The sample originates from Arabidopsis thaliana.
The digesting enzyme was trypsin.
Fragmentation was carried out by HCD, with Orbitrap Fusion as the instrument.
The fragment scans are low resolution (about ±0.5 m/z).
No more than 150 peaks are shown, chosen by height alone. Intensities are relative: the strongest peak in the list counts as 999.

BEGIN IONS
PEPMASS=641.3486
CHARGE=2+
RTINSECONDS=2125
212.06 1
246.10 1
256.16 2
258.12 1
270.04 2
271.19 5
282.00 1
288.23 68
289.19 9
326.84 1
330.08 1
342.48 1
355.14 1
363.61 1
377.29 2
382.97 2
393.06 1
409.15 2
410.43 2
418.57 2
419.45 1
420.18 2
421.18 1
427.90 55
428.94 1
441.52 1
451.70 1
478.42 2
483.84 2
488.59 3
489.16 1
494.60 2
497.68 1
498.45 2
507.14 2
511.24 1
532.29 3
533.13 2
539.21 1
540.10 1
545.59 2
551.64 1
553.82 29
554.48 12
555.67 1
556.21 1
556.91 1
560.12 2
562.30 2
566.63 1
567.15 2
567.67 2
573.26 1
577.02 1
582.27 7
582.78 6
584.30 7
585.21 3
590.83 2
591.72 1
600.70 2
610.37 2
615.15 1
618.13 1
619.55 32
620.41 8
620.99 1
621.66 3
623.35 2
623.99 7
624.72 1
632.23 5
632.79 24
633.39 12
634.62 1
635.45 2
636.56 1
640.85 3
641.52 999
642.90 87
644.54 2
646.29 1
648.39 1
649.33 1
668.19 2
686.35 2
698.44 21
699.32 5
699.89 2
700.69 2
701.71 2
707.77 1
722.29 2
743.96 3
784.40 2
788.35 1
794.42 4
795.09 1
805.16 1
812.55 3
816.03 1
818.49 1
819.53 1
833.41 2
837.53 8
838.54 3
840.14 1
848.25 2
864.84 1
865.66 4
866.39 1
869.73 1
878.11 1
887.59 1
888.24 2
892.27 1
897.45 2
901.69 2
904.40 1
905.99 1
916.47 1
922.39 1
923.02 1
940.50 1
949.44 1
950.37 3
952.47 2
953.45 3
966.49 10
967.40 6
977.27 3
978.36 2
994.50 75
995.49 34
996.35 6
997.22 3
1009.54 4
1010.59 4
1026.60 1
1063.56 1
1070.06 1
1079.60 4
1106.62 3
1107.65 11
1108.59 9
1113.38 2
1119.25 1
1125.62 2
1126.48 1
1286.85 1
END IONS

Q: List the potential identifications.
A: {"TGPGDRPLAEIR": "99%"}

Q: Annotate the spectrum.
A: 256.16 (b3), 271.19 (y2-NH3), 288.23 (y2), 427.90 (y7^2), 554.48 (b11^2), 562.30 (y10^2), 584.30 (b6), 585.21 (b6 iso1), 590.83 (y11^2), 632.79 (prec-H2O^2), 698.44 (y6), 699.32 (y6 iso1), 794.42 (b8), 837.53 (y7-NH3), 838.54 (y7-NH3 iso1), 966.49 (a10), 994.50 (b10), 995.49 (b10 iso1), 1009.54 (y9-NH3), 1079.60 (a11), 1106.62 (y10-NH3), 1107.65 (b11), 1108.59 (b11 iso1)

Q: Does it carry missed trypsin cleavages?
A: Zero missed sites.

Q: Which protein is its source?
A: Peptidyl-prolyl cis-trans isomerase CYP18-1 (CYP18-1, Q9LPC7), residues 136 to 147; the same sequence is also encoded elsewhere (other genes: 1).